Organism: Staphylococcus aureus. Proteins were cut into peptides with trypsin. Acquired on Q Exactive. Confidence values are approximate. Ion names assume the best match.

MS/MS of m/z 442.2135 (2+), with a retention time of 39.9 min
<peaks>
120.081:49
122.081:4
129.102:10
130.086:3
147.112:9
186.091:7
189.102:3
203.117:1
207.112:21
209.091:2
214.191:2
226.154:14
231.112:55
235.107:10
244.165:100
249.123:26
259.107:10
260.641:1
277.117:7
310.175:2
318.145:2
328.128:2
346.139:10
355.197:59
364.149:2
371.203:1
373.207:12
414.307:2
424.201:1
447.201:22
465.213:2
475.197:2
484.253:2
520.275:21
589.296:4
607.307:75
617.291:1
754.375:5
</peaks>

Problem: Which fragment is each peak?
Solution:
| m/z | ion |
|---|---|
| 147.112 | y1 |
| 244.165 | y2 |
| 373.207 | y3 |
| 520.275 | y4 |
| 260.641 | y4++ |
| 607.307 | y5 |
| 754.375 | y6 |
| 277.117 | b2 |
| 364.149 | b3 |
| 129.102 | y1-H2O |
| 130.086 | y1-NH3 |
| 226.154 | y2-H2O |
| 355.197 | y3-H2O |
| 589.296 | y5-H2O |
| 259.107 | b2-H2O |
| 346.139 | b3-H2O |
| 249.123 | a2 |
| 207.112 | internal FS-CO |
| 235.107 | internal FS |
| 120.081 | Imm-F |

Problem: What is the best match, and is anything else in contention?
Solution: EFSFEPK (99%)

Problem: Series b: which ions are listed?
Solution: b2 and b3.

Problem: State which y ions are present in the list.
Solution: y1, y2, y3, y4, y5 and y6.